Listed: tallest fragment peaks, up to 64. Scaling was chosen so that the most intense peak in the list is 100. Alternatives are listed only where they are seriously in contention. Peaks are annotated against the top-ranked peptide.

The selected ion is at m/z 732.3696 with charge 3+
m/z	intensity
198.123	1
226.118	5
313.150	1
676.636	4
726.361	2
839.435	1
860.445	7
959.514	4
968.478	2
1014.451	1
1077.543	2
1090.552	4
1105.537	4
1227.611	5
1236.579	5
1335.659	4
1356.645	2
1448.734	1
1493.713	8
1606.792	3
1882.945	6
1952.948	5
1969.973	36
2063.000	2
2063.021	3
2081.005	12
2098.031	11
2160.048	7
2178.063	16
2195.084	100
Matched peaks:
ion	m/z
y7	860.445
y8	959.514
y9	1090.552
y10	1227.611
y11	1356.645
y12	1493.713
y13	1606.792
y15	1882.945
y16	1969.973
y17	2098.031
b2	226.118
b3	313.150
b7	839.435
b8	968.478
b9	1105.537
b10	1236.579
b11	1335.659
b12	1448.734
b17	2063.021
y16-NH3	1952.948
y17-NH3	2081.005
a2	198.123
a9	1077.543
precursor-H2O+++	726.361
precursor	2195.084
Top candidate: PQSYLIHEHMVITDRIEN (99%)
Chemical formula: C96H151N27O30S | Monoisotopic mass: 2194.0841 Da | Mass error: +1.3 ppm | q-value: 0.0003 | Taxon: Bos taurus

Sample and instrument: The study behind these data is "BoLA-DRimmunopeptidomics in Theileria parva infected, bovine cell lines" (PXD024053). Organism(s): Bos taurus. Undigested sample; no protease applied.